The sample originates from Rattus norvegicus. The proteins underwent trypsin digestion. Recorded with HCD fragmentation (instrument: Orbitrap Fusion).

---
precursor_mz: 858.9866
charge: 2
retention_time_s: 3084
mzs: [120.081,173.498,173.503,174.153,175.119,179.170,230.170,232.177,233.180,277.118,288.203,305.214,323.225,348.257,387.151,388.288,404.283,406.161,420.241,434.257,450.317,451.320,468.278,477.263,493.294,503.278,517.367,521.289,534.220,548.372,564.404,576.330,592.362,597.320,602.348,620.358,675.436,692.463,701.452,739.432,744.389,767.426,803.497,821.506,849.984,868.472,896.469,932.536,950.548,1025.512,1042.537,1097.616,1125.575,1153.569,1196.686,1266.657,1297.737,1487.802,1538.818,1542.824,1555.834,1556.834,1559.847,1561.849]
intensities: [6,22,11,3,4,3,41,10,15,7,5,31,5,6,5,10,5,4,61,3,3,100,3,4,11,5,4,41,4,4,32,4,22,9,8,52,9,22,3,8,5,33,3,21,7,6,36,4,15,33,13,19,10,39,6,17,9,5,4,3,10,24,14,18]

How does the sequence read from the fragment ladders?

Neutral precursor mass: 1715.959 Da, from m/z 858.9866 at charge 2+.

The y-ion series, read from the C-terminus, with a start of 19.018 (water plus a proton):
y1 451.320: +432.302 = K(+304.21)
y2 564.404: +113.084 = L/I
y3 692.463: +128.059 = Q
y4 821.506: +129.043 = E
y5 950.548: +129.042 = E
y6 1097.616: +147.068 = F
y7 1196.686: +99.070 = V
y8 1297.737: +101.051 = T
Final y -> MH+: 419.23 = D with the terminal +304.21

With a proton (1.007) as the starting point, the b ladder from the N-terminus reads:
b1 420.241: +419.234 = D with the terminal +304.21
b2 521.289: +101.048 = T
b3 620.358: +99.069 = V
b4 767.426: +147.068 = F
b5 896.469: +129.043 = E
b6 1025.512: +129.043 = E
b7 1153.569: +128.057 = Q
b8 1266.657: +113.088 = L/I
The last b ion falls 432.30 short of MH+ minus water, which corresponds to K(+304.21)

The spectrum is assigned to [TMTpro]-DTVFEEQIK[TMTpro], calculated mass 1715.959 Da. Note that the steps do not separate L from I.

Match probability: 0.99
Marked peaks: F immonium 120.081, FE internal 277.118, intact tag 305.214, EEQ internal 387.151, FEE internal 406.161, b1 420.241, y1 451.320, a2 493.294, b2-H2O 503.278, b2 521.289, FEEQ internal 534.220, y2 564.404, a3 592.362, b3-H2O 602.348, b3 620.358, y3-NH3 675.436, y3 692.463, a4 739.432, b4 767.426, y4-H2O 803.497, y4 821.506, prec-H2O++ 849.984, a5 868.472, b5 896.469, y5-H2O 932.536, y5 950.548, b6 1025.512, y6 1097.616, a7 1125.575, b7 1153.569, y7 1196.686, b8 1266.657, y8 1297.737